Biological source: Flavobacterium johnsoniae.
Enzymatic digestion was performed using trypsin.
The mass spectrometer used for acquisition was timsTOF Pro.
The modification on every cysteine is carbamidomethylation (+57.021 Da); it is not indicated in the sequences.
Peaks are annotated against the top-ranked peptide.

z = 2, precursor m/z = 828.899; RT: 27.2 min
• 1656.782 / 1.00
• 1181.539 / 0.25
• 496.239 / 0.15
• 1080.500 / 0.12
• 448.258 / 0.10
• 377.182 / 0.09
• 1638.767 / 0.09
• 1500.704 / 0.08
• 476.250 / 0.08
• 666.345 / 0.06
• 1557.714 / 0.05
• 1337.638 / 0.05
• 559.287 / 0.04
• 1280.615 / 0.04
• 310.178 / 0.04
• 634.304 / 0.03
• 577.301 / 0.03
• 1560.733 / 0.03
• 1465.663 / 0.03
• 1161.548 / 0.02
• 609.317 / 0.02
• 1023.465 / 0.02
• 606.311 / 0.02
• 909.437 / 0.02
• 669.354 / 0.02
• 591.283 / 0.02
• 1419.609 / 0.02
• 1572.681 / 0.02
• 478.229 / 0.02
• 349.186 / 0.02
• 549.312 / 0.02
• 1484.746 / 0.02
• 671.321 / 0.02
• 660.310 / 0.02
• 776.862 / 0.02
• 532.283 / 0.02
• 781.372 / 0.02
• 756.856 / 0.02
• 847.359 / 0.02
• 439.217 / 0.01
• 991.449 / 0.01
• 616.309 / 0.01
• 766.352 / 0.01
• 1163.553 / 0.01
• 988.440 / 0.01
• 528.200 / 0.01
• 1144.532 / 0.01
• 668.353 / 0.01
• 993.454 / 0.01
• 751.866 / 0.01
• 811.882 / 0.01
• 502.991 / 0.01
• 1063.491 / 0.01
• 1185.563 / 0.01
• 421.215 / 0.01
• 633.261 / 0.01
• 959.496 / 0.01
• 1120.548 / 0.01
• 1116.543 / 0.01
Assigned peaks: 310.178 (y2 +YK), 439.217 (y3 +E), 496.239 (y4 +G), 609.317 (y5 +I), 666.345 (y6 +G), 781.372 (y7 +D), 909.437 (y8 +Q), 1023.465 (y9 +N), 1080.500 (y10 +G), 1181.539 (y11 +T), 591.283 (y11(2+)), 1280.615 (y12 +V), 1337.638 (y13 +G), 1500.704 (y14 +Y), 1557.714 (y15 +G), 377.182 (b4), 476.250 (b5 +V), 577.301 (b6 +T), 991.449 (b10), 1161.548 (b12 +GI), 421.215 (y3-18), 478.229 (y4-18), 1163.553 (y11-18), 660.310 (y13-18(2+)), 559.287 (b6-18), 616.309 (b7-18), 1144.532 (b12-17), 349.186 (a4), 448.258 (a5), 1656.782 (prec)
Assignment: VGYGVTGNQDGIGEYK 99%
Mods: none | Formula: C72H109N19O26 | Monoisotopic mass: 1655.7791 Da | Cleavages seen: 14 of 15 | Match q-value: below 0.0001 | Residues the ladder does not order: Y15-K16